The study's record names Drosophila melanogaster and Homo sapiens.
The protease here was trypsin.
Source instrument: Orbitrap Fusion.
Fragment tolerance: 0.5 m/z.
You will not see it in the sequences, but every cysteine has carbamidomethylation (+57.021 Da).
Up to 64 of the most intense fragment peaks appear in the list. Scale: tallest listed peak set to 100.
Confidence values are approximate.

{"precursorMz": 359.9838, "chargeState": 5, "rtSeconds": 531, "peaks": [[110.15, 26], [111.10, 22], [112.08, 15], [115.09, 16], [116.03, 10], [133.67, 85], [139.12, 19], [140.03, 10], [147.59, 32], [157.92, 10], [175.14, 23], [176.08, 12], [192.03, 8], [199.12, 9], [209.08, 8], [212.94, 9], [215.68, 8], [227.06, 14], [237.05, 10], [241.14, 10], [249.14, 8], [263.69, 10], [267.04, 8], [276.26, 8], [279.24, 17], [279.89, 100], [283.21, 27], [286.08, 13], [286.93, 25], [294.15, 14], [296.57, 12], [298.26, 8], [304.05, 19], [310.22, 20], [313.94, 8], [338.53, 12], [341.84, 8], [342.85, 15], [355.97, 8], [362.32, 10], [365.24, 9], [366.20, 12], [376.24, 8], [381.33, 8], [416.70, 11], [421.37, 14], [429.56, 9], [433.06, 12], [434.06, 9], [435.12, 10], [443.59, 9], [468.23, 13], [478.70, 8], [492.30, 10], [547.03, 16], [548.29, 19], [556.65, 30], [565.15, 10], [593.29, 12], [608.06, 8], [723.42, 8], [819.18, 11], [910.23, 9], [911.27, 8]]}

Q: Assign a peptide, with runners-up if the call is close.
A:
1. RHPERPIPEHNEER: 99%

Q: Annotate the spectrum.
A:
* 147.59 = b2²⁺
* 556.65 = b9²⁺
* 110.15 = immonium H
* 175.14 = y1
* 304.05 = y2
* 547.03 = y4
* 294.15 = b2
* 286.08 = y2-H2O
* 433.06 = y3
* 910.23 = y7
* 443.59 = b7²⁺
* 341.84 = y8³⁺

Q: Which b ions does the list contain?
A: b2, b7 and b9.

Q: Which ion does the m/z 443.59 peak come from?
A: That peak, m/z 443.59, is b7²⁺: the first 7 residues (RHPERPI), charge 2+.

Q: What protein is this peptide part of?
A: La protein homolog (La, P40796, Drosophila melanogaster), residues 129 to 142.